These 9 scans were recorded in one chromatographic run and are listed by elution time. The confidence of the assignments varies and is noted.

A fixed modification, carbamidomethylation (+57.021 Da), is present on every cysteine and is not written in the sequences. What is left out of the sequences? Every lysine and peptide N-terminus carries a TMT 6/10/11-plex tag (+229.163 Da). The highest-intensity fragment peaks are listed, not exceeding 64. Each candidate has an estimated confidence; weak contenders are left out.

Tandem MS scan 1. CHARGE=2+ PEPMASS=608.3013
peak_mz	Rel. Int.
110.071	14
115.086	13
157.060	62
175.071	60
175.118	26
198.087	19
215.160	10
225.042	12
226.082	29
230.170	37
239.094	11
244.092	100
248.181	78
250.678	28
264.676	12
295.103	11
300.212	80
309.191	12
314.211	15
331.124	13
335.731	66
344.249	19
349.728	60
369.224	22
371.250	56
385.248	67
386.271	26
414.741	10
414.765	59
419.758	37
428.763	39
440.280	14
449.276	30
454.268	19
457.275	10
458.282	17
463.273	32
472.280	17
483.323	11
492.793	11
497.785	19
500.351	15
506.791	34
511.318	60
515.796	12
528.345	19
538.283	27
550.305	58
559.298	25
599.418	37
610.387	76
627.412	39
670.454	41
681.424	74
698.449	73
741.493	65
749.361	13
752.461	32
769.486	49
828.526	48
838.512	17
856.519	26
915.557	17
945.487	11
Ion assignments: 386.271 is b1, 528.345 is b3, 627.412 is b4, 698.449 is b5, 349.728 is b5++, 769.486 is b6, 385.248 is b6++, 856.519 is b7, 428.763 is b7++, 472.280 is b8++, 175.071 is y2-H3PO4, 440.280 is b2-NH3, 511.318 is b3-NH3, 610.387 is b4-NH3, 681.424 is b5-NH3, 752.461 is b6-NH3, 838.512 is b7-H2O, 419.758 is b7-H2O++, 463.273 is b8-H2O++, 506.791 is b9-H3PO4++, 500.351 is a3, 599.418 is a4, 670.454 is a5, 741.493 is a6, 828.526 is a7, 230.170 is cleaved tag
Suggested sequence: RAAVAASSS[+79.9663]S [confident]

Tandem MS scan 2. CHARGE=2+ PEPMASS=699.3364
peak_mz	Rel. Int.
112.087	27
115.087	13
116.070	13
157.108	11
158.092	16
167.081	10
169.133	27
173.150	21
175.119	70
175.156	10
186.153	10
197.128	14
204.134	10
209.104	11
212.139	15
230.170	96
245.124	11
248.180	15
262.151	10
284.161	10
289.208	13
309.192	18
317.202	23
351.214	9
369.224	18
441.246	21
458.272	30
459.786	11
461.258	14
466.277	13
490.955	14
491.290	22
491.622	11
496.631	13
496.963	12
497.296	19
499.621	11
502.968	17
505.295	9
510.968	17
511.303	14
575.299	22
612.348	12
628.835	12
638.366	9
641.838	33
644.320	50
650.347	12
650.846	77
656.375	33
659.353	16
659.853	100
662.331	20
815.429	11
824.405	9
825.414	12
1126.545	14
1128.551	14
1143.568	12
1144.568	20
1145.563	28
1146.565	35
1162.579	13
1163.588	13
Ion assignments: 175.119 is y1, 262.151 is y2, 458.272 is y4, 656.375 is y6, 317.202 is b1, 461.258 is b3, 575.299 is b4, 157.108 is y1-H2O, 158.092 is y1-NH3, 245.124 is y2-NH3, 441.246 is y4-NH3, 638.366 is y6-H2O, 644.320 is b5-H3PO4, 289.208 is a1, 650.347 is p-H3PO4++, 284.161 is int. PVS, 112.087 is immonium R-NH3, 230.170 is cleaved tag
Suggested sequence: SSGNS[+79.9663]PTPVSR [likely]; alternatively SSGNSPT[+79.9663]PVSR [unlikely]

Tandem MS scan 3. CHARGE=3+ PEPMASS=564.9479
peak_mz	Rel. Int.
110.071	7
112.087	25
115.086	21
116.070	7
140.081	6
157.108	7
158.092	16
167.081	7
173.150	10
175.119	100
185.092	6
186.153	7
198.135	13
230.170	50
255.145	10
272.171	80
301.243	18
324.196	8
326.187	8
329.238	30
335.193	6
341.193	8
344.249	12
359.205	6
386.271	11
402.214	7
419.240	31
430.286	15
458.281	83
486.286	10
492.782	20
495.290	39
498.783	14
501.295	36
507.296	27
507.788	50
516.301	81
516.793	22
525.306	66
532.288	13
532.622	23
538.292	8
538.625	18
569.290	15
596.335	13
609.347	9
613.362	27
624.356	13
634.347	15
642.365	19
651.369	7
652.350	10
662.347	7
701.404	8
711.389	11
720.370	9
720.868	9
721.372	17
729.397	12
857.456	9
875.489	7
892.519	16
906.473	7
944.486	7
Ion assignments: 175.119 is y1, 272.171 is y2, 329.238 is b1, 458.281 is b2, 642.365 is b4, 729.397 is b5, 857.456 is b6, 944.486 is b7, 157.108 is y1-H2O, 158.092 is y1-NH3, 255.145 is y2-NH3, 341.193 is y3-H3PO4, 651.369 is y6-H3PO4, 326.187 is y6-H3PO4++, 569.290 is y11-H3PO4++, 624.356 is b4-H2O, 711.389 is b5-H2O, 662.347 is b11-H3PO4++, 301.243 is a1, 430.286 is a2, 701.404 is a5, 532.288 is p-H3PO4+++, 112.087 is immonium R-NH3, 230.170 is cleaved tag, 532.622 is p-H3PO4+++ isotope
Suggested sequence: VEPSSQSPGRS[+79.9663]PR [possible]; alternatively VEPSSQS[+79.9663]PGRSPR [unlikely]

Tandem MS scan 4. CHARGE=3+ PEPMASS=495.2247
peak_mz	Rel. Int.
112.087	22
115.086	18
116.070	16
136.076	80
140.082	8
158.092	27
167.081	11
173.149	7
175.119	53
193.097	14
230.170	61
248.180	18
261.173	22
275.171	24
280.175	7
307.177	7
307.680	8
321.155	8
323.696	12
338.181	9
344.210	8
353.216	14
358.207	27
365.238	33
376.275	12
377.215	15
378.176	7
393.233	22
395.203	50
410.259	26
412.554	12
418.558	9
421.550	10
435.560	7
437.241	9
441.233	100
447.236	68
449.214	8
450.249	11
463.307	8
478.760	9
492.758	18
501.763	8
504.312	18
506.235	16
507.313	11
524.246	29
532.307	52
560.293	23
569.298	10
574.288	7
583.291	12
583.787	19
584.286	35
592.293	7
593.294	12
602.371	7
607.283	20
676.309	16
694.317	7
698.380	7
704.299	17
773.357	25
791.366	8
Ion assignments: 175.119 is y1, 338.181 is y2, 395.203 is y3, 524.246 is y4, 393.233 is b1, 275.171 is b2++, 323.696 is b3++, 158.092 is y1-NH3, 321.155 is y2-NH3, 378.176 is y3-NH3, 506.235 is y4-H2O, 607.283 is y5-CH4SO, 532.307 is b2-NH3, 358.207 is b4-H3PO4++, 365.238 is a1, 112.087 is immonium R-NH3, 136.076 is immonium Y, 230.170 is cleaved tag
Suggested sequence: YRPS[+79.9663]M[+15.9949]EGYR [confident]

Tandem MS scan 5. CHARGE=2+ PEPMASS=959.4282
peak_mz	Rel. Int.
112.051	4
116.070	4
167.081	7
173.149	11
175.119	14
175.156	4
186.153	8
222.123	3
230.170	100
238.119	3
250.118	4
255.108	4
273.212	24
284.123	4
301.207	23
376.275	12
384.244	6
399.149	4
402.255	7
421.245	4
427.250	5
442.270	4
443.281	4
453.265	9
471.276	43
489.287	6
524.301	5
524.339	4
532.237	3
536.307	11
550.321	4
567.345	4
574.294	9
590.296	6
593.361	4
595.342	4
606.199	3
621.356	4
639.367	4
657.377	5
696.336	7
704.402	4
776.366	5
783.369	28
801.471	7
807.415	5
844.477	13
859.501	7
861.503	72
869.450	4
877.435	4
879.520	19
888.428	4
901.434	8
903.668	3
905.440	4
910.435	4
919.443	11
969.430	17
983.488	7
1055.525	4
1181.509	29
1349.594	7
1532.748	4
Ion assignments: 376.275 is y1, 536.307 is y2, 696.336 is y3, 783.369 is y4, 969.430 is y6, 1181.509 is y8, 1349.594 is y10, 301.207 is b1, 402.255 is b2, 384.244 is b2-H2O, 471.276 is b3-H3PO4, 639.367 is b5-H3PO4, 273.212 is a1, 910.435 is p-H3PO4++, 284.123 is int. APD, 399.149 is int. PDAD, 230.170 is cleaved tag
Suggested sequence: ATS[+79.9663]PAPDADSCCK [confident]

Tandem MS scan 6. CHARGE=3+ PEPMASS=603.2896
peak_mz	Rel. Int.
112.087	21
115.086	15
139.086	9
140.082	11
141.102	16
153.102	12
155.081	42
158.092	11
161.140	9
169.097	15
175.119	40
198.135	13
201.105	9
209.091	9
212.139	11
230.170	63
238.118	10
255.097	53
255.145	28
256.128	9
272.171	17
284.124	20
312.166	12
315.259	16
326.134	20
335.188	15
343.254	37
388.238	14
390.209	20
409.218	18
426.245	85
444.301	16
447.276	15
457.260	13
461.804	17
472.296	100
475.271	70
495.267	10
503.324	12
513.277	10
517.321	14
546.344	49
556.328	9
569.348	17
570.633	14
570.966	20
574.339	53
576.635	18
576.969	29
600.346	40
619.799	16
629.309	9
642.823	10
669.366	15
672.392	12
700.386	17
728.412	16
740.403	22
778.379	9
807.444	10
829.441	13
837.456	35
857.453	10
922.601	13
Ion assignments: 175.119 is y1, 272.171 is y2, 426.245 is y4, 343.254 is b1, 472.296 is b2, 569.348 is b3, 700.386 is b4, 158.092 is y1-NH3, 255.145 is y2-NH3, 312.166 is y3-NH3, 409.218 is y4-NH3, 495.267 is y5-H3PO4, 619.799 is y11-H3PO4++, 642.823 is b9-H3PO4++, 315.259 is a1, 444.301 is a2, 672.392 is a4, 570.633 is p-H3PO4+++, 112.087 is immonium R-NH3, 230.170 is cleaved tag, 570.966 is p-H3PO4+++ isotope
Suggested sequence: LEPMETERS[+79.9663]PGPR [possible]; alternatively LEPMET[+79.9663]ERSPGPR [unlikely]

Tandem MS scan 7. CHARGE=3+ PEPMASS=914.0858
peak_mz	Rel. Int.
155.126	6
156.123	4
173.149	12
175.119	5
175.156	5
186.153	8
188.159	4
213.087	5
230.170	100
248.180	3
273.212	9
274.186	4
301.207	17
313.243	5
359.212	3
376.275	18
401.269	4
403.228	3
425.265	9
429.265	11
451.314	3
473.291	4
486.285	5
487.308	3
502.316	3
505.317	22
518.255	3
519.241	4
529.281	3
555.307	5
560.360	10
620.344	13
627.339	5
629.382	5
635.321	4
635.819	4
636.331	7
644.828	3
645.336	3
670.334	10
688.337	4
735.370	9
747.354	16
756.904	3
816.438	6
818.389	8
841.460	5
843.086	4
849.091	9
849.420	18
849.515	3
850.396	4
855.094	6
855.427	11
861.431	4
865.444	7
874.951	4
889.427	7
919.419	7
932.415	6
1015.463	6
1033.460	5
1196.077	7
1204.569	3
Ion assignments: 175.119 is y1, 274.186 is y2, 403.228 is y3, 518.255 is y4, 1015.463 is y9, 850.396 is y16++, 529.281 is b8-H3PO4++, 635.321 is b10-H3PO4++, 735.370 is b12-H3PO4++, 230.170 is cleaved tag, 635.819 is b10-H3PO4++ isotope
Suggested sequence: SRSLSNS[+79.9663]NPDISGTPTSPDDEVR [possible]; alternatively SRSLS[+79.9663]NSNPDISGTPTSPDDEVR [unlikely]; alternatively SRS[+79.9663]LSNSNPDISGTPTSPDDEVR [unlikely]; alternatively S[+79.9663]RSLSNSNPDISGTPTSPDDEVR [unlikely]

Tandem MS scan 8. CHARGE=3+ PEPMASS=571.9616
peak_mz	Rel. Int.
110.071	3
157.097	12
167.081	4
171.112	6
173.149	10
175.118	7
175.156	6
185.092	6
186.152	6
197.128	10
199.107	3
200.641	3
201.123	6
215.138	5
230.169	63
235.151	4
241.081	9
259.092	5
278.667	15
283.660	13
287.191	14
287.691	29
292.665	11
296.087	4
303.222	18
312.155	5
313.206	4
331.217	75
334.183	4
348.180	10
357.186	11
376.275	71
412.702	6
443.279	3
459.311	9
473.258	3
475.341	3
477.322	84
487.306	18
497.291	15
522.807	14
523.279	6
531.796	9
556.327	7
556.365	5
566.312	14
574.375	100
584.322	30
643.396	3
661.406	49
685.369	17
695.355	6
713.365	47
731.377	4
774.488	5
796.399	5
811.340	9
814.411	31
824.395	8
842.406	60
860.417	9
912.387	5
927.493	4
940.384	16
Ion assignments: 376.275 is y1, 477.322 is y2, 574.375 is y3, 287.691 is y3++, 661.406 is y4, 774.488 is y5, 331.217 is b1, 811.340 is b5, 940.384 is b6, 459.311 is y2-H2O, 556.365 is y3-H2O, 643.396 is y4-H2O, 497.291 is b3-H3PO4, 584.322 is b4-H3PO4, 713.365 is b5-H3PO4, 842.406 is b6-H3PO4, 303.222 is a1, 912.387 is a6, 157.097 is int. SP-CO, 167.081 is int. SP-H2O, 171.112 is int. PT-CO, 185.092 is int. SP, 199.107 is int. PT, 201.123 is int. IS, 241.081 is int. EE-H2O, 259.092 is int. EE, 230.169 is cleaved tag
Suggested sequence: TPS[+79.9663]SEEISPTK [likely]; alternatively TPSS[+79.9663]EEISPTK [unlikely]

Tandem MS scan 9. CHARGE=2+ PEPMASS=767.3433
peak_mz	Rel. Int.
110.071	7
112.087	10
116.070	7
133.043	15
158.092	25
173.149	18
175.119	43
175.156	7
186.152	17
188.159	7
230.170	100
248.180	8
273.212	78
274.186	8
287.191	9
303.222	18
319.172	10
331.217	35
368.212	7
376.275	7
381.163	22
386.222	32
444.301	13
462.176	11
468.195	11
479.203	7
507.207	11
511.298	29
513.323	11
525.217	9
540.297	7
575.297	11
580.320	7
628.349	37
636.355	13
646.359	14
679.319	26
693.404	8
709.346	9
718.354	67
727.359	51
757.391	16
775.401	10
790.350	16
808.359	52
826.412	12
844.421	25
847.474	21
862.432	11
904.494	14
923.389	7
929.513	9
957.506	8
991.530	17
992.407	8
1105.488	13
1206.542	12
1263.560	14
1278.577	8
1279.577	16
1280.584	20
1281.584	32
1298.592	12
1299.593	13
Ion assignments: 175.119 is y1, 319.172 is y3, 479.203 is y4, 679.319 is y6, 808.359 is y7, 923.389 is y8, 331.217 is b1, 444.301 is b2, 158.092 is y1-NH3, 462.176 is y4-NH3, 790.350 is y7-H2O, 992.407 is y9-H3PO4, 1105.488 is y10-H3PO4, 513.323 is b3-H3PO4, 628.349 is b4-H3PO4, 757.391 is b5-H3PO4, 844.421 is b6-H3PO4, 957.506 is b7-H3PO4, 303.222 is a1, 718.354 is p-H3PO4++, 112.087 is immonium R-NH3, 133.043 is immonium C(cam), 230.170 is cleaved tag
Suggested sequence: TLS[+79.9663]DESLCSGR [confident]

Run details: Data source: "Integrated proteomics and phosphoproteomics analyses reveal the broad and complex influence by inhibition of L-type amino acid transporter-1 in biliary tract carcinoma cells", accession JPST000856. Organism: Homo sapiens. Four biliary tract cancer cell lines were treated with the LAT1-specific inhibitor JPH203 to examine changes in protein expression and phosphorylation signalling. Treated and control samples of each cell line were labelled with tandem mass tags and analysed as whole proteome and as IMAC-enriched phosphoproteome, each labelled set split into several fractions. Sample conditions: strain: HuCCT1; material: biliary tract cancer cells; extract: IMAC phosphopeptide enrichment. The peptides come from proteins digested with trypsin. The instrument was Q Exactive.